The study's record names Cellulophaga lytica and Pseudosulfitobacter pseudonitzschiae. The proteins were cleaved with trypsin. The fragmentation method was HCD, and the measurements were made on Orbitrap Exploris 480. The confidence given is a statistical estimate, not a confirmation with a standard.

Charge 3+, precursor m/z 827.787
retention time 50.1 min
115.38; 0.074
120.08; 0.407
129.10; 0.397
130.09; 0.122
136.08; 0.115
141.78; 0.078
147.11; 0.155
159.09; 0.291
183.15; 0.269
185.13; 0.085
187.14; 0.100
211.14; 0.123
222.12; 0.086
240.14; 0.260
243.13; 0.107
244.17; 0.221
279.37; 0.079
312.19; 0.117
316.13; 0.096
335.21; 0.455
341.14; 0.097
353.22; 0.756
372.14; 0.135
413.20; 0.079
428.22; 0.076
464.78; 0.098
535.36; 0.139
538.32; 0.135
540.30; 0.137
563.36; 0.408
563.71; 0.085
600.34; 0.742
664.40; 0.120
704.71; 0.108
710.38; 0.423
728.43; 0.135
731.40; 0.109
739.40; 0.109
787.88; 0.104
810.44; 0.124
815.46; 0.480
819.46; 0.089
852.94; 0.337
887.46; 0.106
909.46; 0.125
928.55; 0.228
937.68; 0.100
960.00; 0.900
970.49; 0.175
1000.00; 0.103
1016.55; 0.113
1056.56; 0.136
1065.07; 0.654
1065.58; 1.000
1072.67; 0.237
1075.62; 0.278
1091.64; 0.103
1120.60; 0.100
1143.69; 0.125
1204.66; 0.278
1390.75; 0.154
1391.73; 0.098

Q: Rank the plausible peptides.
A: [Gln->pyro-Glu]-QKLPITIDQAWEFLSKPENLK - 0.99

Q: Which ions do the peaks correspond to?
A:
147.11,y(1)
600.34,y(5)
728.43,y(6)
815.46,y(7)
928.55,y(8)
464.78,y(8)++
1075.62,y(9)
538.32,y(9)++
1204.66,y(10)
1390.75,y(11)
731.40,y(12)++
852.94,y(14)++
960.00,y(16)++
1016.55,y(17)++
1065.07,y(18)++
710.38,y(18)+++
240.14,b(2)
353.22,b(3)
563.36,b(5)
664.40,b(6)
129.10,y(1)-H2O
130.09,y(1)-NH3
1056.56,y(18)-NH3++
222.12,b(2)-H2O
335.21,b(3)-H2O
535.36,a(5)
183.15,LP-CO internal
211.14,LP internal
312.19,PIT internal
316.13,WE internal
341.14,PEN internal
540.30,PITID internal
120.08,imm F
159.09,imm W
1065.58,y(18)++ isotope